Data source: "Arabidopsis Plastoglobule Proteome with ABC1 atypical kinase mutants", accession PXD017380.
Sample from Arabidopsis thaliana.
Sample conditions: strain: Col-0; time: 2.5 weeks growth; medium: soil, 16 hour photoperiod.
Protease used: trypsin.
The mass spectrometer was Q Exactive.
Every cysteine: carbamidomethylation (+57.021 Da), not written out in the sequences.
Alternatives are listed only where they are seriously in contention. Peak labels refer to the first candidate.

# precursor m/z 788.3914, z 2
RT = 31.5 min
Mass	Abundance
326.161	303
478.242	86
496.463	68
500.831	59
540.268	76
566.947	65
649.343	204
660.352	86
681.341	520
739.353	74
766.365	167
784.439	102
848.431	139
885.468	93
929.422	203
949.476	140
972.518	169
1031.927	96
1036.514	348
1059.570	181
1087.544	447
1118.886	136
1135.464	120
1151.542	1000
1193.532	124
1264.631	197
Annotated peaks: {"y5": 660.352, "y7 +ST": 848.431, "y8 +T": 949.476, "y9 +S": 1036.514, "y10 +D": 1151.542, "y11 +L": 1264.631, "y12^2 +P": 681.341, "b5": 540.268, "y7-64": 784.439, "y9-64": 972.518, "y10-64": 1087.544, "y12-64^2": 649.343}
Suggested sequence: VDPLDSTSTM[Oxidation]LQPR, 90%; or VDPLDSTSTMLQP[Oxidation]R, 5%
Same sequence; the site is what is uncertain.
Formula: C65H110N18O25S
Explained intensity: 66%
Bond coverage: 7 of 13
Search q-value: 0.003
Protein match: ATP synthase subunit beta, chloroplastic (atpB, P19366)
Protein positions: 365-378
Species: Arabidopsis thaliana
Order taken from the database: V1-D2, S8-T9, M10-R14